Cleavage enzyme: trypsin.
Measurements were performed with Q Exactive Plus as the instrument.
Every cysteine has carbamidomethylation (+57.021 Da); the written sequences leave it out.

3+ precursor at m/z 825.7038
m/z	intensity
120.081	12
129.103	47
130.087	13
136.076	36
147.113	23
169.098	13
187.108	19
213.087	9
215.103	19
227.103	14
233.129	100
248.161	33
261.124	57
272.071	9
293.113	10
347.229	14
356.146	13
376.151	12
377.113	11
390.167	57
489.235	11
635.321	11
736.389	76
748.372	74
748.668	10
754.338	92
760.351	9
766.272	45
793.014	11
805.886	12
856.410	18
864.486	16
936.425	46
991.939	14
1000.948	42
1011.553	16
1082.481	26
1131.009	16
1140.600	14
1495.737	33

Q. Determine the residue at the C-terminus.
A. K, that is, lysine.

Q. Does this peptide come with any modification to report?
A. Nope.

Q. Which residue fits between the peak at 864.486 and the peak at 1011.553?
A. A difference of 147.067 is observed; it matches phenylalanine (F), residue mass 147.068.

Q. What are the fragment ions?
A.
| m/z | ion |
|---|---|
| 233.129 | internal PY-28 |
| 754.338 | y18(3+) |
| 736.389 | y6 |
| 748.372 | y12(2+) |
| 261.124 | internal PY |
| 390.167 | internal PYE |
| 129.103 | y1-18 |
| 936.425 | y15(2+) |
| 766.272 | internal PYECTD |
| 1000.948 | y16(2+) |
| 136.076 | imm(Y) |
| 248.161 | y2 |
| 1495.737 | y12 |
| 1082.481 | y17(2+) |
| 147.113 | y1 |
| 187.108 | a2 |
| 215.103 | b2 |
| 856.410 | y14(2+) |
| 1011.553 | y8 |
| 864.486 | y7 |
| 1131.009 | y18(2+) |
| 991.939 | y16-18(2+) |
| 347.229 | y3 |
| 227.103 | internal PE |
| 1140.600 | y9 |
| 130.087 | y1-17 |
| 356.146 | internal PEE |
| 120.081 | imm(F) |
| 805.886 | y13(2+) |
| 376.151 | internal DPY |
| 377.113 | internal CTD |
| 635.321 | y10(2+) |
| 489.235 | internal PYEV |
| 293.113 | internal YE |
| 760.351 | internal PEEEFK |
| 213.087 | internal DP |

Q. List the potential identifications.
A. VDPYECTDPEEEFKPYEVTK (prob. 99%)